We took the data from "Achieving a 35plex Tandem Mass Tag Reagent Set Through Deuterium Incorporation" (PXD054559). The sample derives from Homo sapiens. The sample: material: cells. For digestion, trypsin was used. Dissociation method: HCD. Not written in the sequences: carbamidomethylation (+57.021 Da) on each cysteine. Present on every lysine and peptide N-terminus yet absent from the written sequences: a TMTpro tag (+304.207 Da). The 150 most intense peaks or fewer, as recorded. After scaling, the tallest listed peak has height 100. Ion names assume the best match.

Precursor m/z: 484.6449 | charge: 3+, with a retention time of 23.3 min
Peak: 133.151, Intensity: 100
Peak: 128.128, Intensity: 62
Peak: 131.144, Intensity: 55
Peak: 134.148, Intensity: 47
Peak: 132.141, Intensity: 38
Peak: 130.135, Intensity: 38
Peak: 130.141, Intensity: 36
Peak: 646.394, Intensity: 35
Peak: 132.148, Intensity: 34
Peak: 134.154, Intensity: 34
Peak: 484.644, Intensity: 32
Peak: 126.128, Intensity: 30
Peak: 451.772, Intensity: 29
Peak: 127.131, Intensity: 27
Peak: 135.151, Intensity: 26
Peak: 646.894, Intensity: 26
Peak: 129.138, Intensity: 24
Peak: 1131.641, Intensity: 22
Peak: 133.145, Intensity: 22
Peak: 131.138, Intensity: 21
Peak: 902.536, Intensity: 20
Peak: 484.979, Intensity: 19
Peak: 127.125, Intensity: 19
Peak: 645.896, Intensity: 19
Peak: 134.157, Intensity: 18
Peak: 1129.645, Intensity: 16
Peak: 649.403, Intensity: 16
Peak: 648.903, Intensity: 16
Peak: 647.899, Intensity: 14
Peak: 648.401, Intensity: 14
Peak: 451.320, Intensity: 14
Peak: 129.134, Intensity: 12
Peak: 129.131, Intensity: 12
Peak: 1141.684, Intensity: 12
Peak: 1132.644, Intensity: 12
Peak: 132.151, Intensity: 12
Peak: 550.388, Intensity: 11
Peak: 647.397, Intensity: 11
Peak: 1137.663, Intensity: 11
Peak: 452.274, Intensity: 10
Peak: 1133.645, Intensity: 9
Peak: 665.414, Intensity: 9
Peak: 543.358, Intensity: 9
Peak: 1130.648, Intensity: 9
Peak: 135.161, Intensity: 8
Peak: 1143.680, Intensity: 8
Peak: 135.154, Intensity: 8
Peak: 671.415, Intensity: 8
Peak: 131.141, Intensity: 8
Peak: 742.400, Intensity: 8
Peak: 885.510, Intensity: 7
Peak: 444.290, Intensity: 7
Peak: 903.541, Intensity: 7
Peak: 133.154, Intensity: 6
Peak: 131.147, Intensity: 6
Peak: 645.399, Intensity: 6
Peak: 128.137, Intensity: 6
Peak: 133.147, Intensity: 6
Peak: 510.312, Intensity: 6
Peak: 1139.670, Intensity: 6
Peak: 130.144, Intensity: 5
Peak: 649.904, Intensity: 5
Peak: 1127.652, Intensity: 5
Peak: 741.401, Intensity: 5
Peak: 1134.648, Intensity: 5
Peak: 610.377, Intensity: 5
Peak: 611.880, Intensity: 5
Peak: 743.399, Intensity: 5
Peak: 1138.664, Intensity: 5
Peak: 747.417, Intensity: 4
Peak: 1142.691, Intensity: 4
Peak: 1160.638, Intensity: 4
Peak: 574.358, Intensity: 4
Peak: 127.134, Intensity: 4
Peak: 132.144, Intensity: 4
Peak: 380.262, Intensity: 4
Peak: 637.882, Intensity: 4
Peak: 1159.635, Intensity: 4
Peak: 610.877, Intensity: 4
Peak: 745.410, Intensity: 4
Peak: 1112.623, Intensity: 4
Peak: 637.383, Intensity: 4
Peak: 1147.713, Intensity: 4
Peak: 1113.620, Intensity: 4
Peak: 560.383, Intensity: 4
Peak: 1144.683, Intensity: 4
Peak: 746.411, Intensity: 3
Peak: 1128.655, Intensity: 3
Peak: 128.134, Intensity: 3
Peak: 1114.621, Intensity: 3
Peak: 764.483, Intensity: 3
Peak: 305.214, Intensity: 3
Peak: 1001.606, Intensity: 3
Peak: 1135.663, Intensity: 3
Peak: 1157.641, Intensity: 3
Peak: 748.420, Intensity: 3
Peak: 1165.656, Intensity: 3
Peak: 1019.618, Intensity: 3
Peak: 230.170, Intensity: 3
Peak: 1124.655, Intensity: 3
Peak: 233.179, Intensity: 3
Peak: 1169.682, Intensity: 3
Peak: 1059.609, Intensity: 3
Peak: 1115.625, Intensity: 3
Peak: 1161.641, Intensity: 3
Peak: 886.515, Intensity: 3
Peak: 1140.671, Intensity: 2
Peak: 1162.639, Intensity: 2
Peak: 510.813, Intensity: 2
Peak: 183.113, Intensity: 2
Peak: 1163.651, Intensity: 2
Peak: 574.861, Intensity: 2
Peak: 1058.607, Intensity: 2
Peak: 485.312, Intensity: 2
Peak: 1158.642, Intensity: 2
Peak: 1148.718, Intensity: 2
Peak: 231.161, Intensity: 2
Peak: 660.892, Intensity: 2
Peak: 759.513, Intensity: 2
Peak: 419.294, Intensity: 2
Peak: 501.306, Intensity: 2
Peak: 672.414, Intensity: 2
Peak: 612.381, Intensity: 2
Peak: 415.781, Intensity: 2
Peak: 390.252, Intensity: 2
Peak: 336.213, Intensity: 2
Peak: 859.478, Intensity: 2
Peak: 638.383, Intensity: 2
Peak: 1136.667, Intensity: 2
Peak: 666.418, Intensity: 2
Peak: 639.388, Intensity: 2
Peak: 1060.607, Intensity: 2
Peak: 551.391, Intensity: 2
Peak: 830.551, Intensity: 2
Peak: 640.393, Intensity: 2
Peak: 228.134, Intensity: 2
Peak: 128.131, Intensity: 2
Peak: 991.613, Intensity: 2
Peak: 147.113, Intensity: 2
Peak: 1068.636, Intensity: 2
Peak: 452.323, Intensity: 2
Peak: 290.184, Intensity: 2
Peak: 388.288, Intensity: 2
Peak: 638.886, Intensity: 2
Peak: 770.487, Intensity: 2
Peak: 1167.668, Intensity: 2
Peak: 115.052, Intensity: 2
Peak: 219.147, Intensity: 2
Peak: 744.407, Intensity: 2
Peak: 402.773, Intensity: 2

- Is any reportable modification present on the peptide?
  No, none.

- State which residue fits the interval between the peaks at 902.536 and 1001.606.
  Taking the difference yields 99.070, in agreement with valine (V), residue mass 99.068.

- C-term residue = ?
  Lysine [K].

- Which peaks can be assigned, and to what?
  133.151 is reporter, 128.128 is reporter, 131.144 is reporter, 134.148 is reporter, 132.141 is reporter, 130.135 is reporter, 130.141 is reporter, 132.148 is reporter, 134.154 is reporter, 484.644 is parent+++, 126.128 is reporter, 451.772 is b5++, 127.131 is reporter, 135.151 is reporter, 129.138 is reporter, 133.145 is reporter, 131.138 is reporter, 902.536 is b5, 484.979 is parent+++ isotope, 127.125 is reporter, 134.157 is reporter, 451.320 is y1, 129.134 is reporter, 129.131 is reporter, 132.151 is reporter, 550.388 is y2, 452.274 is b5++ isotope, 665.414 is y3, 543.358 is b2-NH3, 135.161 is reporter, 135.154 is reporter, 671.415 is b3-NH3, 131.141 is reporter, 885.510 is b5-NH3, 903.541 is b5 isotope, 133.154 is reporter, 131.147 is reporter, 128.137 is reporter, 133.147 is reporter, 130.144 is reporter, 127.134 is reporter, 132.144 is reporter, 560.383 is b2, 128.134 is reporter, 764.483 is y4, 305.214 is intact tag, 1001.606 is b6, 886.515 is b5-NH3 isotope, 485.312 is parent+++ 2nd isotope, 231.161 is b1++, 501.306 is b6++, 672.414 is b3-NH3 isotope, 336.213 is b3-NH3++, 666.418 is y3 isotope, 551.391 is y2 isotope, 128.131 is reporter, 991.613 is y6, 452.323 is y1 isotope, 770.487 is b4-NH3

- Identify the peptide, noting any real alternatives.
  RVQVDVK (prob. 99%)

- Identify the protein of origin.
  Transcription intermediary factor 1-beta (TRIM28, Q13263), residues 290 to 296.